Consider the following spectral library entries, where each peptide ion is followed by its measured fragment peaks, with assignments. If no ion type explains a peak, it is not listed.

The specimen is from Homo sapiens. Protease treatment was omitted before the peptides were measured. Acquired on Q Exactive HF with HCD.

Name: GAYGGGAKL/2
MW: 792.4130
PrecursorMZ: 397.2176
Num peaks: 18
84.082 11 K-NH3 immonium
86.098 28 L/I immonium
101.072 29 a2+
129.067 14 b2+
132.103 10 y1+
136.077 100 Y immonium
200.141 4 AK internal
221.094 5 YG internal
243.111 4 GGGA internal
257.163 3 GAK internal
260.199 10 y2+
331.235 3 y3+
333.187 3 y7++
378.179 3 a5+
406.176 2 b5+
445.279 8 y5+
502.301 26 y6+
665.364 3 y7+
Chance of being right: 99%

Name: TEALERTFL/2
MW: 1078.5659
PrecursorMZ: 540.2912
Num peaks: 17
84.045 9 E-H2O immonium
86.097 54 L/I immonium
102.056 16 E immonium
120.081 37 F immonium
132.102 22 y1+
173.092 15 EA-CO internal
201.088 16 EA internal
203.103 84 a2+
213.087 5 b2-H2O+
231.098 72 b2+
243.135 6 LE internal
302.135 19 b3+
536.321 11 y4+
665.363 25 y5+
778.447 30 y6+
801.411 6 b7+
849.485 100 y7+
Chance of being right: 99%

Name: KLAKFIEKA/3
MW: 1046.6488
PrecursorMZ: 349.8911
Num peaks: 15
84.045 13 E-H2O immonium
84.081 83 K-NH3 immonium
86.097 100 L/I immonium
102.056 12 E immonium
120.081 19 F immonium
200.139 8 y2-H2O+
201.123 6 y2-NH3+
218.150 13 y2+
225.160 6 b2-NH3+
329.183 5 y3-H2O+
344.215 17 p-NH3+++
347.191 7 y3+
403.743 7 y7++
607.346 6 y5+
735.442 5 y6+
Chance of being right: 99%

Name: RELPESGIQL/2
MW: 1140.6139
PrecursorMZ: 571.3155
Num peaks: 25
84.045 12 E-H2O immonium
86.097 87 L/I immonium
101.072 23 Q immonium
132.102 19 y1+
143.118 8 GI-CO internal
171.113 5 GI internal
242.150 55 y2-H2O+
243.134 40 y2-NH3+
258.146 3 SGI internal
260.161 22 y2+
313.169 4 b5++
347.680 14 b6-H2O++
371.241 4 a3+
376.191 11 b7-H2O++
385.196 4 b7++
399.236 17 b3+
625.331 14 b5+
712.363 8 b6+
741.392 6 a7+
751.373 5 b7-H2O+
769.385 100 b7+
854.474 58 a8+
882.469 51 b8+
982.533 4 a9+
1010.528 12 b9+
Chance of being right: 99%